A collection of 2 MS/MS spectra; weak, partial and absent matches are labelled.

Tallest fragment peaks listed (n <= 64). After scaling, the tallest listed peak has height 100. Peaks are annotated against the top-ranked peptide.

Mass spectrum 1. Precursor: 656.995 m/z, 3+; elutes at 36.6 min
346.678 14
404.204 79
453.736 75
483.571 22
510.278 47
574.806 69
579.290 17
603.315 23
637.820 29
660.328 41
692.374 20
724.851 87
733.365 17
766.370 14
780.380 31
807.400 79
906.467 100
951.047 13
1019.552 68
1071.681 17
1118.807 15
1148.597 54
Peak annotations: -
Sequence: none found

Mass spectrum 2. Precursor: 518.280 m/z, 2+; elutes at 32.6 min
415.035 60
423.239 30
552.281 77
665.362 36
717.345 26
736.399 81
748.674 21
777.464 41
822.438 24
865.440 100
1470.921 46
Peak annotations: 423.24 = y3; 552.28 = y4; 665.36 = y5; 736.40 = y6; 865.44 = y7
Sequence: GIEAIETFR
Estimated probability: 98%
Share of listed intensity explained: 60% | Bond coverage: 5 of 8

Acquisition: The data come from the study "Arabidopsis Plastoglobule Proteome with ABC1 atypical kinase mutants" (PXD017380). Sample from Arabidopsis thaliana. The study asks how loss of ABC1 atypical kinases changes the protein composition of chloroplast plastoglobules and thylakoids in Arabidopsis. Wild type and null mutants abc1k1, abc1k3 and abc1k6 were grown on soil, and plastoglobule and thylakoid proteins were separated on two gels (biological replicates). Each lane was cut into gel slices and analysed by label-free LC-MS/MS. Protein digestion was performed with trypsin. The mass spectrometer used for acquisition was Q Exactive.